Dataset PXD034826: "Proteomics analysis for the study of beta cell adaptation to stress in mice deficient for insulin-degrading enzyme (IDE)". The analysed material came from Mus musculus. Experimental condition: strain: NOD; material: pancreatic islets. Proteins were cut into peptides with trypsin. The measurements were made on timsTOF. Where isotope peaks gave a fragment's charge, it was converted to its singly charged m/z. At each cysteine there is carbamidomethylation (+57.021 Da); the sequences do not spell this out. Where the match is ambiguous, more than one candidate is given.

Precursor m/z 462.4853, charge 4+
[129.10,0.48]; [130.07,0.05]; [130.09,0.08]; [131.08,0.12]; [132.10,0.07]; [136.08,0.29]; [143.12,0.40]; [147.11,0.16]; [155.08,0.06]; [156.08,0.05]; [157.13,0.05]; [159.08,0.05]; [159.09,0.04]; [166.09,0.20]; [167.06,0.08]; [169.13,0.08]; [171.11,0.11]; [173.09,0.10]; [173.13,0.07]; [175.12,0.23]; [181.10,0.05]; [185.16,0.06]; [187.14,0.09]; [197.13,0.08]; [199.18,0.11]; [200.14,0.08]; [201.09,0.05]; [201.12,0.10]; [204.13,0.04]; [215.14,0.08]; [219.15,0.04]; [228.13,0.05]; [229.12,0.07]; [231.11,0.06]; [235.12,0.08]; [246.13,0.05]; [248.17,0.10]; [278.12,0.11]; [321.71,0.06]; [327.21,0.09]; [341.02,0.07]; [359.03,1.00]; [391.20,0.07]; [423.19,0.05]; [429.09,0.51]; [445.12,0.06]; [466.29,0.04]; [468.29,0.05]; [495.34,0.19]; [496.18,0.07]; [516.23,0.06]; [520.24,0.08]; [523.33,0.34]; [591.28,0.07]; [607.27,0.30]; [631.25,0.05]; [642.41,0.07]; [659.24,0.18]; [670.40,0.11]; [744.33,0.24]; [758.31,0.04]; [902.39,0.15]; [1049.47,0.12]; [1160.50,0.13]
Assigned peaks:
175.12 y(1) +R
391.20 y(3) +SE
520.24 y(4) +E
607.27 y(5) +S
744.33 y(6) +H
423.19 y(7) 2+ +T
902.39 y(8) +G
1049.47 y(9) +F
171.11 b(2) +GL
327.21 b(3) +R
523.33 b(5) +PV
670.40 b(6) +F
516.23 y(9)-H2O 2+
1160.50 y(10)-NH3
143.12 a(2)
495.34 a(5)
642.41 a(6)
Sequences that fit: {"GLRPVFQFGTHSESER": "99%"}
Formula: C81H123N25O25
Calculated mass: 1845.9122 Da
Mass error: -0.1 ppm
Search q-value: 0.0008
Order not shown by the fragments: G1-L2, P4-V5, S14-E15